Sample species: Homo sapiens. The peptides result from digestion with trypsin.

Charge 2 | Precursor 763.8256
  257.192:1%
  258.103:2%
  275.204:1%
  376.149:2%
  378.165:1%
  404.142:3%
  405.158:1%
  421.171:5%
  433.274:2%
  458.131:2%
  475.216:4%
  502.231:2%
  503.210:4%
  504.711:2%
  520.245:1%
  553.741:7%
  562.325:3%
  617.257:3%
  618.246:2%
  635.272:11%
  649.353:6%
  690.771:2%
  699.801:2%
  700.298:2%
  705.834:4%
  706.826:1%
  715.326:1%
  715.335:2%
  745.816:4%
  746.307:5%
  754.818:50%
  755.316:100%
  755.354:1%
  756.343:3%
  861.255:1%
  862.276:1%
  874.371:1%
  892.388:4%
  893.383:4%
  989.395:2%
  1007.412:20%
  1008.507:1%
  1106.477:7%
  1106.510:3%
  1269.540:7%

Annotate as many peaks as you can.
258.103  b2
275.204  y2
378.165  int(YVD)
404.142  b3-NH3
421.171  b3
433.274  y4
458.131  int(VDY(ph))
502.231  b4-H2O
503.210  b4-NH3
520.245  b4
553.741  y9²⁺
562.325  y5
617.257  b5-H2O
618.246  b5-NH3
635.272  b5
649.353  y6
690.771  b11²⁺
699.801  y11²⁺
700.298  y11²⁺ M+1
754.818  p-H2O²⁺
755.316  p-NH3²⁺
861.255  b6-NH3
874.371  y7-H2O
892.388  y7
989.395  y8-H2O
1007.412  y8
1106.477  y9
1269.540  y10

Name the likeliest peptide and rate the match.
QEYVDY(ph)SESAKK (almost certain, 99%)